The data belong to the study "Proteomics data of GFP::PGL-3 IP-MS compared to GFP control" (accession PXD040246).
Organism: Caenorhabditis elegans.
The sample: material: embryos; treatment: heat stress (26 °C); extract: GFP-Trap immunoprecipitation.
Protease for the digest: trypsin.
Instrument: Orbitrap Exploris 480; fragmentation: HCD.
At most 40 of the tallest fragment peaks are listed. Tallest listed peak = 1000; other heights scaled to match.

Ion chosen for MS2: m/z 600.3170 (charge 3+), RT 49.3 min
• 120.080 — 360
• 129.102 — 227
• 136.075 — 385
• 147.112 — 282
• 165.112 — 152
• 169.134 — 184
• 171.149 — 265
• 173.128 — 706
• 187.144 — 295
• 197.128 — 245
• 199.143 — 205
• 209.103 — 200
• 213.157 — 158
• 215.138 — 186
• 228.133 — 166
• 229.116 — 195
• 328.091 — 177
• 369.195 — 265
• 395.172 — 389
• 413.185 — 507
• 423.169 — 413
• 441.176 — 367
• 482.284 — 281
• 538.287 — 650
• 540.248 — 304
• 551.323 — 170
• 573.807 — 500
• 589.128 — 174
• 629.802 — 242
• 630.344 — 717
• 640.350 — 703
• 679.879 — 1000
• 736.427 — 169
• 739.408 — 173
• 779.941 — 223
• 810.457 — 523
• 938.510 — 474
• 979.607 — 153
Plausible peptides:
#1 C[+39.9949]PSIVIAHQAVSALHGR (0.75)
Measured neutral mass: 1797.929 Da
Annotated peaks:
209.103 internal AH
213.157 internal IV
328.091 b3
369.195 y3
413.185 a4
423.169 b4-H2O
441.176 b4
482.284 y4
538.287 y10 2+
540.248 b5
573.807 y11 2+
630.344 y12 2+
640.350 y6
679.879 y13 2+
736.427 y14 2+
739.408 y7
779.941 y15 2+
810.457 y8
938.510 y9